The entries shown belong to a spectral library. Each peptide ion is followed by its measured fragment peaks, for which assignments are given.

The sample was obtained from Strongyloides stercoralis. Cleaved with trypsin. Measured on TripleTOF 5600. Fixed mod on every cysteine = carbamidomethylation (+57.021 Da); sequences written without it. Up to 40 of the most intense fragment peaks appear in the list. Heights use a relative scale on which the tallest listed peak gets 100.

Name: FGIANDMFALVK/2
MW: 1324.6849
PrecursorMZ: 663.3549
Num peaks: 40
120.081 54 immonium F
143.119 17
147.117 20 y1
159.091 52
205.095 20 b2
318.186 29 b3
338.191 15
383.195 20
430.308 34 y4
439.209 25
449.180 23
495.264 66
495.295 23
551.315 20
551.331 31
551.357 26
579.228 16
601.260 15 b6-NH3
607.396 38
660.834 15
692.320 15
708.416 18 y6
709.429 16
775.400 32
823.447 40 y7
863.403 15
864.909 25
890.445 28
937.477 65 y8
938.422 34
950.430 18 b9-NH3
981.452 15
994.968 15
1000.595 17
1008.505 50
1008.531 100 y9
1008.559 26
1178.630 42 y11
1325.684 83
2090.011 35
Certainty: 0.99

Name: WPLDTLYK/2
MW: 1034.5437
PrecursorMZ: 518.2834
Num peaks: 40
120.082 12
121.064 15
129.102 9 y1-H2O
132.080 8
136.076 8 immonium Y
138.092 12
159.091 33 immonium W
170.060 38
173.130 39
201.121 11
226.116 8
239.119 15
261.155 12
283.151 22
283.164 12
310.177 18 y2
312.150 9
326.176 19
352.204 15
380.201 8
409.215 10
420.242 9
427.219 12
512.320 10
524.311 16 y4
574.352 8
639.310 10
639.333 25 y5
639.358 13
689.377 17
703.370 9
752.412 18 y6
752.438 20
836.437 47
836.463 43
849.441 30
849.473 20 y7
849.479 100
1018.523 35
1035.534 40
Certainty: 0.99

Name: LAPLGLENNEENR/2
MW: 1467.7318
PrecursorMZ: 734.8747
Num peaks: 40
157.134 2 a2
183.149 7 PL-CO internal
211.144 6 PL internal
268.165 10 PLG internal
282.179 4 b3
289.162 5 y2
353.255 4
381.255 2
418.210 3 y3
424.294 2
510.289 4 PLGLE internal
547.240 2 y4
547.258 2
565.381 3 b6
633.805 2 y11-H2O^2
634.305 3 y11-NH3^2
643.335 5
661.288 6 y5
758.310 2 y6-NH3
775.302 3
775.330 13 y6
775.360 3
886.340 2
904.381 30 y7
1017.461 11 y8
1057.454 4 y9-NH3
1074.474 60 y9
1074.516 13
1075.457 7
1187.521 3
1187.560 14 y10
1187.607 4
1284.596 6
1284.621 100 y11
1284.634 10
1299.575 2
1355.653 4 y12
1355.687 2
1468.730 34 p
1468.795 9
Certainty: 0.99